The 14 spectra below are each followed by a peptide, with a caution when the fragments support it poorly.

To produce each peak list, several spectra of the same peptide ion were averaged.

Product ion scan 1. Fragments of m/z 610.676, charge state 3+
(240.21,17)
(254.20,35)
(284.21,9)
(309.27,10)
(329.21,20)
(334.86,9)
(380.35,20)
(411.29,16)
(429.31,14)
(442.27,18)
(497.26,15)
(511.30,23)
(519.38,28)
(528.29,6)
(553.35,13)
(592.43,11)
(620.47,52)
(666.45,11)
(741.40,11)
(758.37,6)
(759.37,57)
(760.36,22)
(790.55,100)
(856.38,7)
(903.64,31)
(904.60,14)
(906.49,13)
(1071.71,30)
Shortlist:
1. AVGEELC(cam)PALGL(+6)TIPVGK [toss-up, 60%]
Fragment annotation: y8 at 790.55 | y9 +L at 903.64 | y11 +PA at 1071.71 | b7 at 759.37 | b7^2 at 380.35 | b8 +P at 856.38 | y11-NH3^2 at 528.29 | b7-H2O at 741.40 | a4 at 329.21 | b7+i at 760.36 | y9+i at 904.60

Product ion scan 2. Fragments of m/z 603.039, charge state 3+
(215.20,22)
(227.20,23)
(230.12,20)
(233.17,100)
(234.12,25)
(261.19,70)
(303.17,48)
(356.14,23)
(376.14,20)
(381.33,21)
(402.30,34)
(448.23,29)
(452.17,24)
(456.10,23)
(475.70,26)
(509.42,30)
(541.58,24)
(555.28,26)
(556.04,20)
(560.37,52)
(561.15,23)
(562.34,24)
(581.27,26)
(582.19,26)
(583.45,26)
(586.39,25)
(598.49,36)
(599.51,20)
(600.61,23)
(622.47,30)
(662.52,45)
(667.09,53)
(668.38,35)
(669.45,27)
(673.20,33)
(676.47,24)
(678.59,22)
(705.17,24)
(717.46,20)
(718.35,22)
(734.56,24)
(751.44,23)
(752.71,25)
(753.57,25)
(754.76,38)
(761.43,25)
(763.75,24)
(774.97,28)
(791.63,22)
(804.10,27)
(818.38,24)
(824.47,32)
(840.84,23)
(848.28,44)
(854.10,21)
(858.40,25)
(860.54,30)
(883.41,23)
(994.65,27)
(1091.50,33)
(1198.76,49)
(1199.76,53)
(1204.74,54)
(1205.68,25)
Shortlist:
1. LFLTKPL(+6)GIGVLTTAEK [near certain, 99%]
Mods: a heavy SILAC label on L7; Explained intensity: 25%; Residues whose order the peaks leave open: L1-F2, P6-I9, L12-T13, T14-K17
Fragment annotation: y4 at 448.23 | y6 +LT at 662.52 | y7 +V at 761.43 | y7^2 at 381.33 | y8 +G at 818.38 | y12 at 1204.74 | y13^2 +K at 667.09 | y14^2 +T at 717.46 | b2 +LF at 261.19 | b5-NH3 at 586.39 | a2 at 233.17 | y12+i at 1205.68

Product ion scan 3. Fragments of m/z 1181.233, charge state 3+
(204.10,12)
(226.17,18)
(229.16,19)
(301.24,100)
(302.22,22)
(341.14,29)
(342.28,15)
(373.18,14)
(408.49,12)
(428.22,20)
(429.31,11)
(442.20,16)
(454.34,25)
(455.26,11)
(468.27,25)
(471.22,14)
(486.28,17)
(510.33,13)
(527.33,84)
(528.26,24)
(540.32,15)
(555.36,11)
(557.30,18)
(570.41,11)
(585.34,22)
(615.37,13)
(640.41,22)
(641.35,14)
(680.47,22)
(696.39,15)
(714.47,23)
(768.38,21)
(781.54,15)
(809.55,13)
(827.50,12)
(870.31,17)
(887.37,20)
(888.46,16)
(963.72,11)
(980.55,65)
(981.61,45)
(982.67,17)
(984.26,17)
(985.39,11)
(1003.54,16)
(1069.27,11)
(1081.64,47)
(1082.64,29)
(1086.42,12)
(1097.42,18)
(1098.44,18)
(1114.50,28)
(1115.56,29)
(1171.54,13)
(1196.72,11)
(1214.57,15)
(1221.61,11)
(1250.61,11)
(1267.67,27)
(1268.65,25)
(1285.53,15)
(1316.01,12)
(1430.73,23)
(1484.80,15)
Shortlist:
1. GSVELVEIPTNDETNDN(deam)IVAYWTPDQLPEPGK [toss-up, 40%]
2. GSVELVEIPTNDETN(deam)DNIVAYWTPDQLPEPGK [long shot, 30%]
3. GSVELVEIPTN(deam)DETNDNIVAYWTPDQLPEPGK [long shot, 25%]
These differ only in where the modification sits.
Fragment annotation for the leading candidate: y2 +GK at 204.10 | y3 +P at 301.24 | y5 +PE at 527.33 | y6 +L at 640.41 | y7 +Q at 768.38 | y9 +PD at 980.55 | y10 +T at 1081.64 | y11 +W at 1267.67 | y12 +Y at 1430.73 | b4 at 373.18 | b5 +L at 486.28 | b6 +V at 585.34 | b7 +E at 714.47 | b8 +I at 827.50 | b14 at 1484.80 | y5-NH3 at 510.33 | b3-H2O at 226.17 | b5-H2O at 468.27 | b7-H2O at 696.39 | b8-H2O at 809.55 | y5+i at 528.26 | y9+i at 981.61 | y10+i at 1082.64 | y11+i at 1268.65

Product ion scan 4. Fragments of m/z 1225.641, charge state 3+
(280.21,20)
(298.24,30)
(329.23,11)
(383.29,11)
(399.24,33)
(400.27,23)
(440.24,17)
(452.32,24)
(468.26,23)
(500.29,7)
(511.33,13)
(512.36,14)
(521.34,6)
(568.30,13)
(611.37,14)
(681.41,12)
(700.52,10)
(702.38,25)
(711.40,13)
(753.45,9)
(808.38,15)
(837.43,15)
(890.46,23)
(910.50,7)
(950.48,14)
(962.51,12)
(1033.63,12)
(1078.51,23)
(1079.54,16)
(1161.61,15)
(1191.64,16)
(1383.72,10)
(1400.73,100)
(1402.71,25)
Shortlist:
1. AFITPLSLQAVSGYPVSDSLLDPAAEAAMGHIEL(+6)GK [toss-up, 60%]
Fragment annotation: y4 at 452.32 | y6 +HI at 702.38 | y8 +MG at 890.46 | y11 +EAA at 1161.61 | y14 +PAA at 1400.73 | y14-NH3 at 1383.72 | b5-H2O at 512.36

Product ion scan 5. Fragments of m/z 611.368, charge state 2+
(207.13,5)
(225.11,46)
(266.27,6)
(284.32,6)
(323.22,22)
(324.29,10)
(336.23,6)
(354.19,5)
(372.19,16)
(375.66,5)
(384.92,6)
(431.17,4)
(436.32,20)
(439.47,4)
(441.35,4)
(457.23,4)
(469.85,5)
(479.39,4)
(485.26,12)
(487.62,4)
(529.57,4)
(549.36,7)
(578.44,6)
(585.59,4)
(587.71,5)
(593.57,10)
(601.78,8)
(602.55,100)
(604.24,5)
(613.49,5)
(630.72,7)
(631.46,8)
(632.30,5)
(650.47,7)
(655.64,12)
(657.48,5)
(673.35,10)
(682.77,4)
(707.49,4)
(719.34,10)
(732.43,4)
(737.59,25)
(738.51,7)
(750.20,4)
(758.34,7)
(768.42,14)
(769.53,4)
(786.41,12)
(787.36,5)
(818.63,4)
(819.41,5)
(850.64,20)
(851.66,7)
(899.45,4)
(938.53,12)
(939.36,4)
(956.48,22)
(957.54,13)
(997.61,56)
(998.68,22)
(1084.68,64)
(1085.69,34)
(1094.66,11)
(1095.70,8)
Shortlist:
1. HSFISTLL(+6)GIK [near certain, 99%]
Mods: a heavy SILAC label on L8; Explained intensity: 64%; Residues whose order the peaks leave open: L8-K11
Fragment annotation: y4 at 436.32 | y5 +L at 549.36 | y6 +T at 650.47 | y7 +S at 737.59 | y8 +I at 850.64 | y9 +F at 997.61 | y10 +S at 1084.68 | b2 +HS at 225.11 | b3 +F at 372.19 | b4 +I at 485.26 | b6 +ST at 673.35 | b7 +L at 786.41 | b2-H2O at 207.13 | b3-H2O at 354.19 | b7-H2O at 768.42 | a4 at 457.23 | prec-H2O^2 at 602.55 | y7+i at 738.51 | b7-H2O+i at 769.53 | b7+i at 787.36 | y8+i at 851.66 | y9+i at 998.68 | y10+i at 1085.69

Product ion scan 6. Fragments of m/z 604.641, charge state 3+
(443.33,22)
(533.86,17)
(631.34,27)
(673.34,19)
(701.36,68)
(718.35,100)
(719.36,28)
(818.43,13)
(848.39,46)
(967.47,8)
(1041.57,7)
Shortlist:
1. E(pyro)TITHHFFVSGIGQEK [very likely, 90%]
Mods: cyclisation to pyroglutamate on E1; Explained intensity: 94%; Residues whose order the peaks leave open: E1-T2, I3-H6, F8-V9, G11-K16
Fragment annotation: y6 at 631.34 | y7 +S at 718.35 | y14^3 at 533.86 | b6 at 701.36 | b7 +F at 848.39 | y4-H2O at 443.33 | a6 at 673.34 | a8 at 967.47 | y7+i at 719.36

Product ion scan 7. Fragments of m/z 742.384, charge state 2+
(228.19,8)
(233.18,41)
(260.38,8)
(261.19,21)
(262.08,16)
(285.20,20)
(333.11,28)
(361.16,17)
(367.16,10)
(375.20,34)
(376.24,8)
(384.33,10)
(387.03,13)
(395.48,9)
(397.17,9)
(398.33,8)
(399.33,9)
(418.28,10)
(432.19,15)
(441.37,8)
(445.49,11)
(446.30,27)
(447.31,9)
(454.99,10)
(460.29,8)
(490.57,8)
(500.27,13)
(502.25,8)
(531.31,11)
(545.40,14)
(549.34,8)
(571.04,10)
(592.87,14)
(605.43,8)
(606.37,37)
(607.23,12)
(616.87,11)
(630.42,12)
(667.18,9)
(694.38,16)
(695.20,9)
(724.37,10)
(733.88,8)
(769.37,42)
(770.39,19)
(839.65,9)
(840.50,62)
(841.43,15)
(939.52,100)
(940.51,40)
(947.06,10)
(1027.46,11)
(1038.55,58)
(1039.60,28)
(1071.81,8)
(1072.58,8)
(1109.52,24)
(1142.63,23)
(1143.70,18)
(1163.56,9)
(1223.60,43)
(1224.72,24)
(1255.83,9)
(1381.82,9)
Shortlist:
1. IFNAVVAYGC(cam)ELK [near certain, 99%]
Mods: carbamidomethylation on C10; Explained intensity: 60%; Residues whose order the peaks leave open: I1-F2, C10-E11, L12-K13
Fragment annotation: y2 +LK at 260.38 | y4 +C(cam)E at 549.34 | y5 +G at 606.37 | y6 +Y at 769.37 | y7 +A at 840.50 | y8 +V at 939.52 | y9 +V at 1038.55 | y10 +A at 1109.52 | y11 +N at 1223.60 | b2 +IF at 261.19 | b3 +N at 375.20 | b4 +A at 446.30 | b5 +V at 545.40 | y4-H2O at 531.31 | a2 at 233.18 | a4 at 418.28 | b3+i at 376.24 | b4+i at 447.31 | y5+i at 607.23 | y6+i at 770.39 | y7+i at 841.43 | y8+i at 940.51 | y9+i at 1039.60 | y11+i at 1224.72

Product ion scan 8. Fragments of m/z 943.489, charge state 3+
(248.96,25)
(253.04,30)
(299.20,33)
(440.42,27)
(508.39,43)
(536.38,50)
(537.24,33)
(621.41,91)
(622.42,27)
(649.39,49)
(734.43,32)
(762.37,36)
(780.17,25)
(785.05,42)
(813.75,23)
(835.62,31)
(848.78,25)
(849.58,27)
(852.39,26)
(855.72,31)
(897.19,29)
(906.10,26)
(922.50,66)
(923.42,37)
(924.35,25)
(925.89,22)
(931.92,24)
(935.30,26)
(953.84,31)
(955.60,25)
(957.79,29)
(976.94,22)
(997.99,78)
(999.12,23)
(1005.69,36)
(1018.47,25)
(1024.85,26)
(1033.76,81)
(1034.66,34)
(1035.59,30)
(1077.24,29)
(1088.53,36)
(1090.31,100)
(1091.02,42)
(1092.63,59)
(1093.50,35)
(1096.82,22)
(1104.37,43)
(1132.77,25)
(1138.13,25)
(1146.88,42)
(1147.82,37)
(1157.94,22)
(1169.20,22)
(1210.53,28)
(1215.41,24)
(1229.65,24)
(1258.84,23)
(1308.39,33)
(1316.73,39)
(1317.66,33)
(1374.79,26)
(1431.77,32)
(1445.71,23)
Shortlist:
1. LVADHLIAAN(deam)LAGHDSHGIGMIPSYVR [near certain, 99%]
Mods: deamidation on N10; Explained intensity: 39%; Residues whose order the peaks leave open: L1-H5, A8-L11, G20-M21, P23-R27
Fragment annotation: y5 at 621.41 | y6 +I at 734.43 | y8 +GM at 922.50 | y9 +I at 1035.59 | y10 +G at 1092.63 | y11 +H at 1229.65 | y12 +S at 1316.73 | y13 +D at 1431.77 | y14^2 +H at 785.05 | y15^2 +G at 813.75 | y21^2 at 1091.02 | y22^2 +L at 1146.88 | b5 at 536.38 | b6 +L at 649.39 | b7 +I at 762.37 | b11 at 1132.77 | b19^2 at 953.84 | y22-H2O^2 at 1138.13 | y5+i at 622.42 | y8+i at 923.42 | y10+i at 1093.50 | y12+i at 1317.66

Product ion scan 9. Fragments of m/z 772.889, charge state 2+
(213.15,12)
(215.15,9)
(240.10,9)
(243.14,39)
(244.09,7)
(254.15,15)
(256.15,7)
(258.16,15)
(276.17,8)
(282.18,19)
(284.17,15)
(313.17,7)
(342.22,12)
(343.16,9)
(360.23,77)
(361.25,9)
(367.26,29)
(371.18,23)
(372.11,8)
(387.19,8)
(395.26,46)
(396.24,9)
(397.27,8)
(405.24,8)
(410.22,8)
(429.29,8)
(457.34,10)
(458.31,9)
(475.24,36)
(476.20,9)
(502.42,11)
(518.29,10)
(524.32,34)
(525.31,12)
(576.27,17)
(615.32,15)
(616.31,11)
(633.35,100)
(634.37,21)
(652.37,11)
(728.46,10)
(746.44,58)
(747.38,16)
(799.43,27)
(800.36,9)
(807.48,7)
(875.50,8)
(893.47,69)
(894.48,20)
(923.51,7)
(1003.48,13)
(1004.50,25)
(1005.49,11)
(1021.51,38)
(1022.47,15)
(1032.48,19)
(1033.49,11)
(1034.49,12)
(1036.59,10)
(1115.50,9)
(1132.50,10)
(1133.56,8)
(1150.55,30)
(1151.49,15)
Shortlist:
1. Q(pyro)AVLEQFLGTN(deam)GQR [near certain, 99%]
Mods: cyclisation to pyroglutamate on Q1 and deamidation on N11; Explained intensity: 67%; Residues whose order the peaks leave open: Q1-V3, G12-R14
Fragment annotation: y3 +GQR at 360.23 | y4 +N(deam) at 475.24 | y5 +T at 576.27 | y6 +G at 633.35 | y7 +L at 746.44 | y8 +F at 893.47 | y9 +Q at 1021.51 | y10 +E at 1150.55 | b3 +Q(pyro)AV at 282.18 | b4 +L at 395.26 | b5 +E at 524.32 | b6 +Q at 652.37 | b7 +F at 799.43 | y3-H2O at 342.22 | y4-H2O at 457.34 | y6-H2O at 615.32 | y8-H2O at 875.50 | y9-H2O at 1003.48 | y9-NH3 at 1004.50 | a3 at 254.15 | a4 at 367.26 | y3+i at 361.25 | b4+i at 396.24 | y4+i at 476.20 | b5+i at 525.31 | y7+i at 747.38 | b7+i at 800.36 | y9-NH3+i at 1005.49 | y9+i at 1022.47 | y10+i at 1151.49

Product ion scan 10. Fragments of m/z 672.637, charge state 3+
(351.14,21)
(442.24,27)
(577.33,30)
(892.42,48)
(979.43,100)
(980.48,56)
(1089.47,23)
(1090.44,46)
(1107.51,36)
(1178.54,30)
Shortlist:
1. ATSTVTGGYAQSDAQGQMN(deam)K [toss-up, 60%]
Fragment annotation: y8 at 892.42 | y9 +S at 979.43 | y10 +Q at 1107.51 | y11 +A at 1178.54 | y10-H2O at 1089.47 | b5-H2O at 442.24 | y9+i at 980.48

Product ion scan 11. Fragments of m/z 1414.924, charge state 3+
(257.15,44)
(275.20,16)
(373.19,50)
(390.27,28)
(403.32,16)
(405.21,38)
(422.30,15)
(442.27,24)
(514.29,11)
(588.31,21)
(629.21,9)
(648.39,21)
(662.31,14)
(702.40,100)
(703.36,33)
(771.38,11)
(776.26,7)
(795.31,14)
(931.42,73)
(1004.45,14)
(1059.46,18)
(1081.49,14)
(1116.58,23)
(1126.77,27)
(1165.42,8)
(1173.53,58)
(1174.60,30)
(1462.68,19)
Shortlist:
1. NFQQFFGDDSPFC(cam)QEGSPFQSSPFC(cam)QGGQGGN(deam)GGGQQQK [very likely, 90%]
Mods: carbamidomethylation on C13, carbamidomethylation on C25 and deamidation on N32; Explained intensity: 83%; Residues whose order the peaks leave open: N1-Q3, Q4-S17, P18-F19, Q20-Q26, G30-N32, G35-Q36, Q38-K39
Fragment annotation: y2 +QK at 275.20 | y3 +Q at 403.32 | y5 +GQ at 588.31 | y7 +GG at 702.40 | y10 +GGN(deam) at 931.42 | y11 +Q at 1059.46 | y12 +G at 1116.58 | y13 +G at 1173.53 | y20^2 at 1004.45 | y22^2 +PF at 1126.77 | b3 +NFQ at 390.27 | y2-H2O at 257.15 | y4-NH3 at 514.29 | b3-NH3 at 373.19 | b5-NH3 at 648.39 | b6-NH3 at 795.31 | b9-H2O at 1081.49 | b25-H2O^2 at 1462.68 | y7+i at 703.36 | y13+i at 1174.60

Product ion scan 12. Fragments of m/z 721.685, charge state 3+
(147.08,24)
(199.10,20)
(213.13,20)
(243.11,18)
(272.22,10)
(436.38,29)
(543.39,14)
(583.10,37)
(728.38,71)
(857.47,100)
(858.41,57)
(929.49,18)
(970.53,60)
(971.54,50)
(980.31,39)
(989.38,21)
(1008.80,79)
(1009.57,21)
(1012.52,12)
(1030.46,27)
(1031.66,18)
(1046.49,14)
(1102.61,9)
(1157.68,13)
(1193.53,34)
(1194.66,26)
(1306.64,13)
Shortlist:
1. FGPQIRN(deam)DTYLEYEAFAK [near certain, 99%]
Mods: deamidation on N7; Explained intensity: 74%; Residues whose order the peaks leave open: F1-G2, P3-I5, R6-D8, Y13-E14, A15-A17
Fragment annotation: y1 +K at 147.08 | y4 +AFA at 436.38 | y6 +YE at 728.38 | y7 +E at 857.47 | y8 +L at 970.53 | y16^2 at 980.31 | b5 at 543.39 | b5^2 at 272.22 | b8 +RN(deam)D at 929.49 | b9 +T at 1030.46 | b10 +Y at 1193.53 | b11 +L at 1306.64 | b9-H2O at 1012.52 | y17^2 or b17^2 at 1008.80 | y7+i at 858.41 | b9+i at 1031.66 | b10+i at 1194.66

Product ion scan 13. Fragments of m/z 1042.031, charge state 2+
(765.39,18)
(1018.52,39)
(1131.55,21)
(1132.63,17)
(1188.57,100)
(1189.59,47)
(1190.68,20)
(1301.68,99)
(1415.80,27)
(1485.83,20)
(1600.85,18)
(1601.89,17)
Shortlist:
1. EPANADAILGLTEVDIAAGDK [very likely, 90%]
Mods: none; Explained intensity: 89%; Residues whose order the peaks leave open: E1-A5, A7-I8, T12-K21
Fragment annotation: y10 at 1018.52 | y11 +L at 1131.55 | y12 +G at 1188.57 | y13 +L at 1301.68 | y15 +AI at 1485.83 | y16 +D at 1600.85 | b8-NH3 at 765.39 | y11+i at 1132.63 | y12+i at 1189.59 | y16+i at 1601.89

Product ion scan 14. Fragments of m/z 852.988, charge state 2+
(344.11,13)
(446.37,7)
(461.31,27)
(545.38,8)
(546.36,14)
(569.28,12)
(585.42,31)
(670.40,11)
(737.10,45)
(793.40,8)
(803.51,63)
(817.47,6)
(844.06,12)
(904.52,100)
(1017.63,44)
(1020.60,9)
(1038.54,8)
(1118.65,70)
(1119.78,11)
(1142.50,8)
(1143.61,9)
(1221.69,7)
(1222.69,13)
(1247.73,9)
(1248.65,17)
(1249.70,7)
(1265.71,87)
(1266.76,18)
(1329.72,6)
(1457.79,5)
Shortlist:
1. LTPQFTLTFAPIVTR [very likely, 90%]
Mods: none; Explained intensity: 78%; Residues whose order the peaks leave open: L1-Q4, F9-A10, P11-R15
Fragment annotation: y5 at 585.42 | y7 +FA at 803.51 | y8 +T at 904.52 | y9 +L at 1017.63 | y10 +T at 1118.65 | y11 +F at 1265.71 | y11-H2O at 1247.73 | y11-NH3 at 1248.65 | y13-H2O^2 at 737.10 | b5-H2O at 569.28 | b6-H2O at 670.40 | prec-H2O^2 at 844.06 | y10+i at 1119.78 | y11-NH3+i at 1249.70 | y11+i at 1266.76

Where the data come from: Sample: Escherichia coli. Fragmentation by HCD. Fragment masses are of low resolution, good to about 0.5 m/z.